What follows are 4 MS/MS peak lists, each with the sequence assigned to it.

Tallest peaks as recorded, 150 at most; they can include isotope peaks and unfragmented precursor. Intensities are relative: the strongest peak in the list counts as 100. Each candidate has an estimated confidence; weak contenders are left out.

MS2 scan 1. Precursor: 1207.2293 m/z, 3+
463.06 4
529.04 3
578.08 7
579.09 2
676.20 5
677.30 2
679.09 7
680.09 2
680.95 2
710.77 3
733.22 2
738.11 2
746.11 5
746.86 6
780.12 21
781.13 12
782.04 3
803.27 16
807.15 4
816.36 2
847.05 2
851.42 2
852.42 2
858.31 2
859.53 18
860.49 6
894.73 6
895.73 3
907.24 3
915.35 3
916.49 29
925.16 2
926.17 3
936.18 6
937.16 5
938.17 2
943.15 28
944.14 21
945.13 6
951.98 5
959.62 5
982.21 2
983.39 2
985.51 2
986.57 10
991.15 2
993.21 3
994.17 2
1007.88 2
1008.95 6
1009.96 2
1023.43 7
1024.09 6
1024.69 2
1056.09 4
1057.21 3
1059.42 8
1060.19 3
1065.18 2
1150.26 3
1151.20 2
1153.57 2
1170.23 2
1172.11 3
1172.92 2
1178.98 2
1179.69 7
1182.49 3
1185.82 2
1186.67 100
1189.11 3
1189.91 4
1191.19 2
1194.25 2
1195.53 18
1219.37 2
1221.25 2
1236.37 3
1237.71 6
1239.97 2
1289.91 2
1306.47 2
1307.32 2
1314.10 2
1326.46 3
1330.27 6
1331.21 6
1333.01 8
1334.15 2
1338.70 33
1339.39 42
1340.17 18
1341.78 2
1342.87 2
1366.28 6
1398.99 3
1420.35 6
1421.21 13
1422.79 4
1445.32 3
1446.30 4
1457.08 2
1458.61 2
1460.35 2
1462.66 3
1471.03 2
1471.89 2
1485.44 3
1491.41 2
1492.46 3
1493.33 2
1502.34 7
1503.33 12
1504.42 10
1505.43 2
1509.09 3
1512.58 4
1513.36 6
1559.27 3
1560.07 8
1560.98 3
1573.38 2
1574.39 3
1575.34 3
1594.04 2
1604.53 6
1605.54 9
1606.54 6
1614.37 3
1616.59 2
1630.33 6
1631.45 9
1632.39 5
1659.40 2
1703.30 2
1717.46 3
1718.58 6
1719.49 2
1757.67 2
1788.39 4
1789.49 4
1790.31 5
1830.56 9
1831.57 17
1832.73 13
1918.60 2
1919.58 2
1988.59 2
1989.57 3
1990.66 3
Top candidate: (tmt)-DLAFMEGPESGGAILISAGAGDC(cam)NIYTTDC(cam)QR at M+1, 0.98
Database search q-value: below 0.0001
Taxon: Mus musculus
Peak labels:
m/z 463.06: y3
m/z 529.04: b3
m/z 578.08: y4
m/z 579.09: y4 M+1
m/z 676.20: b4
m/z 677.30: b4 M+1
m/z 679.09: y5
m/z 680.09: y5 M+1
m/z 780.12: y6
m/z 781.13: y6 M+1
m/z 807.15: b5
m/z 859.53: b15++
m/z 894.73: y16++
m/z 925.16: y7-H2O
m/z 936.18: b6
m/z 943.15: y7
m/z 944.14: y7 M+1
m/z 993.21: b7
m/z 994.17: b7 M+1
m/z 1007.88: y18++
m/z 1170.23: y9
m/z 1330.27: y10
m/z 1331.21: y10 M+1
m/z 1338.70: b25++
m/z 1445.32: y11
m/z 1491.41: b13
m/z 1502.34: y12
m/z 1604.53: b14
m/z 1830.56: b16

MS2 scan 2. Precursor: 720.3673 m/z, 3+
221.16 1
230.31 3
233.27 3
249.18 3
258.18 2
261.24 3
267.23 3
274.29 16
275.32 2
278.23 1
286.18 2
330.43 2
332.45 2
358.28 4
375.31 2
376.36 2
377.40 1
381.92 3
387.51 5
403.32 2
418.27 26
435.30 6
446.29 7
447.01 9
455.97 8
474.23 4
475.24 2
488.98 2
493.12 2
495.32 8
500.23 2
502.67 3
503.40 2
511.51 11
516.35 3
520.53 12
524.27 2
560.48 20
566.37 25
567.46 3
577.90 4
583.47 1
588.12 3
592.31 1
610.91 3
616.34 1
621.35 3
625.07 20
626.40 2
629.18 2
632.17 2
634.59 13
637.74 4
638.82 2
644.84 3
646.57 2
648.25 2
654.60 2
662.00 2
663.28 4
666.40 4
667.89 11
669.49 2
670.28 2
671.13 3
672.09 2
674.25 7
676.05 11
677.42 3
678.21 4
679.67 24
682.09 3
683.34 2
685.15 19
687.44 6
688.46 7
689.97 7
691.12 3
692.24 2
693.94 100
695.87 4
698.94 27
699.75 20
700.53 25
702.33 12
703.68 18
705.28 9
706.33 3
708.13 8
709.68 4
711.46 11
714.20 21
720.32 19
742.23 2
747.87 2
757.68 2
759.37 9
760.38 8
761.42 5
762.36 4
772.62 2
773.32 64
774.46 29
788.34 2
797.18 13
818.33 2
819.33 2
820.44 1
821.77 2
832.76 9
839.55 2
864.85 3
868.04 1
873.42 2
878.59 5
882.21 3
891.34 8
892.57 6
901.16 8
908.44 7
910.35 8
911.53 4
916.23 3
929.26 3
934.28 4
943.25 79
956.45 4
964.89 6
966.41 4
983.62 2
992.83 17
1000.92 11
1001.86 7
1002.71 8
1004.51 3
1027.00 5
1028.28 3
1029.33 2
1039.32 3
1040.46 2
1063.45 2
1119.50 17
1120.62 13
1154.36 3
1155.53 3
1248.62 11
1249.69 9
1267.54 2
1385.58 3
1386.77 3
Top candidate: (tmt)-QHAPVEIDEHPC(cam)IEVR at M+1, 0.99
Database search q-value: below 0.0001
Taxon: Mus musculus
Peak labels:
m/z 274.29: y2
m/z 358.28: b1
m/z 495.32: b2
m/z 516.35: y4
m/z 520.53: y8++
m/z 560.48: b8++
m/z 566.37: b3
m/z 567.46: b3 M+1
m/z 577.90: y9++
m/z 625.07: b9++
m/z 634.59: y10++
m/z 663.28: b4
m/z 698.94: y11++
m/z 714.20: parent-H2O+++
m/z 773.32: y6
m/z 774.46: y6 M+1
m/z 797.18: y13++
m/z 832.76: y14++
m/z 891.34: b6
m/z 901.16: y15++
m/z 910.35: y7
m/z 911.53: y7 M+1
m/z 943.25: b14++
m/z 992.83: b15++
m/z 1004.51: b7
m/z 1119.50: b8
m/z 1120.62: b8 M+1
m/z 1248.62: b9
m/z 1249.69: b9 M+1
m/z 1267.54: y10
m/z 1385.58: b10

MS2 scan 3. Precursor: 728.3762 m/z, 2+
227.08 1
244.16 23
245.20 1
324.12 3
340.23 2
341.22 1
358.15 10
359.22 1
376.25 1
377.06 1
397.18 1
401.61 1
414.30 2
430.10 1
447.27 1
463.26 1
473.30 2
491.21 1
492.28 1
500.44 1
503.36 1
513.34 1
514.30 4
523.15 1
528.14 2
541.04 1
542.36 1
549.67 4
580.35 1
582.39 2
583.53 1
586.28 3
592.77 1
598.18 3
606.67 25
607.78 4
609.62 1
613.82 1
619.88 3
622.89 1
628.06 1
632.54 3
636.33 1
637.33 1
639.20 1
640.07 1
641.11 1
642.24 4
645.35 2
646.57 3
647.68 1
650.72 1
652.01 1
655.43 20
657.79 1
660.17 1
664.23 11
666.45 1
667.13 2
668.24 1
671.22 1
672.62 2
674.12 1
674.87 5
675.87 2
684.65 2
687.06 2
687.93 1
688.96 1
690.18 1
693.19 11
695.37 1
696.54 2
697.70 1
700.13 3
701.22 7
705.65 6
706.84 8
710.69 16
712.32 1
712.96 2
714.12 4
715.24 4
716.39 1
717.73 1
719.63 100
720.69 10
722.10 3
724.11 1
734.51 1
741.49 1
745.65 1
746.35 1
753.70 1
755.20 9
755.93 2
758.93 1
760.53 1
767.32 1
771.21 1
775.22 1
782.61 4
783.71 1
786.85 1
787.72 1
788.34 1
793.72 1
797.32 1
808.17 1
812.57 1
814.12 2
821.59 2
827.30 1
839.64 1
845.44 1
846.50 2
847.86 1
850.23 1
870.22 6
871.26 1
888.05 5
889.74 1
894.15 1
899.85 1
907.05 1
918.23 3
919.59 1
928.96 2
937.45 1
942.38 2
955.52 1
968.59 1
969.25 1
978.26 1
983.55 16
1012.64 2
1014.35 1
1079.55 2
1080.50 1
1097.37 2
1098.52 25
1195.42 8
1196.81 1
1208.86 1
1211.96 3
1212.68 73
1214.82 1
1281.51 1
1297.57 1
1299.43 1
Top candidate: (tmt)-FHQLDIDNPQ, 0.99
Mass error: +1.5 ppm
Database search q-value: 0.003
Taxon: Mus musculus
Peptide ends: one end was not made by the enzyme
Peak labels:
m/z 244.16: y2
m/z 358.15: y3
m/z 359.22: y3 M+1
m/z 514.30: b2
m/z 586.28: y5
m/z 606.67: b8++
m/z 642.24: b3
m/z 655.43: b9++
m/z 701.22: y6
m/z 719.63: parent-H2O++
m/z 755.20: b4
m/z 870.22: b5
m/z 871.26: b5 M+1
m/z 942.38: y8
m/z 983.55: b6
m/z 1098.52: b7
m/z 1195.42: b8-NH3
m/z 1212.68: b8

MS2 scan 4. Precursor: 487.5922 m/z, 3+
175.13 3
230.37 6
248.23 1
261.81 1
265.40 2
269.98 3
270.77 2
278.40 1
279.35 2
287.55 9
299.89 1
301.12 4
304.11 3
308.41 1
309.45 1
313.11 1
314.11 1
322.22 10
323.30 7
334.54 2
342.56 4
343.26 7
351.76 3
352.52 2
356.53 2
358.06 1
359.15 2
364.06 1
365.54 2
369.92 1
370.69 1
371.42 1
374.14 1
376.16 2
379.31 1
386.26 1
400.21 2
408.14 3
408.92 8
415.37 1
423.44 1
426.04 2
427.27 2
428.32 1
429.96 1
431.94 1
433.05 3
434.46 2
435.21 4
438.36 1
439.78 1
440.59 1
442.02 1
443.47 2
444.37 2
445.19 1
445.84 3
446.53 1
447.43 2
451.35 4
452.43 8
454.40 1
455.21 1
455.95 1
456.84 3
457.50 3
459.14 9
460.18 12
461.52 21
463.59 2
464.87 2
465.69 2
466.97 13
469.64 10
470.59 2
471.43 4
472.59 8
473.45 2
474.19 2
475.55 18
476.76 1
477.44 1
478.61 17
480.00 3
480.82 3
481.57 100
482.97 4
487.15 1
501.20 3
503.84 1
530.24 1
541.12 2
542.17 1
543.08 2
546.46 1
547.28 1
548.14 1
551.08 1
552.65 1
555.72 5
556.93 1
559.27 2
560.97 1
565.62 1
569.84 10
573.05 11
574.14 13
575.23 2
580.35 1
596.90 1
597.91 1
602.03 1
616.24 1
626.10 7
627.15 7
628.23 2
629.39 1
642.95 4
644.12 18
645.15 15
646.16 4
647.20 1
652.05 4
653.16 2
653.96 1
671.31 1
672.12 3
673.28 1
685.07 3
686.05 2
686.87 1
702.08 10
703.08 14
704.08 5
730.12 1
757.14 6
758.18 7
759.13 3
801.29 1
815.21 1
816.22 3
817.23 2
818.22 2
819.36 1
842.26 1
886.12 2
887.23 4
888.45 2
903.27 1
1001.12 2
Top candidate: (tmt)-ETPSIENHFR at M+2, 0.95
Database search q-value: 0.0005
Taxon: Mus musculus
Peak labels:
m/z 287.55: y4++
m/z 322.22: y2
m/z 351.76: y5++
m/z 408.14: y6++
m/z 459.14: y3
m/z 460.18: b2
m/z 573.05: y4
m/z 644.12: b4
m/z 702.08: y5
m/z 757.14: b5

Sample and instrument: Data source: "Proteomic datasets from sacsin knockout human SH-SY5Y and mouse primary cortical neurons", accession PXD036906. The analysed material came from Mus musculus. Proteolytic enzyme: trypsin. Fragmentation by CID. MS2 resolution: low (0.5 m/z tolerance).